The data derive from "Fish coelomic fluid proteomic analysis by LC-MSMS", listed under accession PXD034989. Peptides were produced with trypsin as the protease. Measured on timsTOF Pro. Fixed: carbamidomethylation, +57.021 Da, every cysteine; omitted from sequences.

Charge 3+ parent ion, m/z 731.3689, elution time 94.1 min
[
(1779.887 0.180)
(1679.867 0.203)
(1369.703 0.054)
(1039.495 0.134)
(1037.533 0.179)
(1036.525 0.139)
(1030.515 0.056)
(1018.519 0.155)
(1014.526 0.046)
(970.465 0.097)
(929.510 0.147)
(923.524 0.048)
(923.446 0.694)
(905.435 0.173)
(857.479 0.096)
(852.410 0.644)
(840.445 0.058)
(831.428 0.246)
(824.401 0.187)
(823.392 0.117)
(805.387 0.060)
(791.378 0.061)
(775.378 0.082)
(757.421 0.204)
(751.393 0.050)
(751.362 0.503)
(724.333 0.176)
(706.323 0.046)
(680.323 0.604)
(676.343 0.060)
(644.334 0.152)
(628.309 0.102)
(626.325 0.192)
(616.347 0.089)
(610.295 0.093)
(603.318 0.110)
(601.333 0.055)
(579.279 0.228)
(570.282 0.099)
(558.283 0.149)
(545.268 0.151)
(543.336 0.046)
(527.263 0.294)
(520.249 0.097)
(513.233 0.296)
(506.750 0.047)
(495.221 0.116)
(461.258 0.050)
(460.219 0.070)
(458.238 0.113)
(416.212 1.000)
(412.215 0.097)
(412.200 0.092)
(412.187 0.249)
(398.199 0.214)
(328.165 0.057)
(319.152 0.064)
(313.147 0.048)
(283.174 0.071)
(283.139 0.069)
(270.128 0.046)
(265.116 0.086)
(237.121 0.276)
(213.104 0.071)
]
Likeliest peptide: TYFTPGGVFSVLATATYPDGK [almost certain]
Elemental formula: C103H150N22O31; Calculated monoisotopic mass: 2191.0837 Da; Backbone bonds with an ion: 14 of 20; Observed mass: 2191.085 Da
Peak labels: 237.12 -> a2 | 265.12 -> b2 | 398.20 -> y4-H2O | 412.19 -> b3 | 416.21 -> y4 | 458.24 -> int(PGGVF) | 495.22 -> b4-H2O | 513.23 -> b4 | 545.27 -> int(PGGVFS) | 579.28 -> y5 | 610.30 -> b5 | 676.34 -> y13-H2O 2+ | 680.32 -> y6 | 706.32 -> b7-H2O | 724.33 -> b7 | 751.36 -> y7 | 805.39 -> b8-H2O | 823.39 -> b8 | 831.43 -> y17-H2O 2+ | 840.45 -> y17 2+ | 852.41 -> y8 | 905.44 -> y9-H2O | 923.45 -> y9 | 970.47 -> b9 | 1018.52 -> y10-H2O | 1036.53 -> y10 | 1037.53 -> y10 isotope | 1039.50 -> b10-H2O | 1369.70 -> y13 | 1679.87 -> y17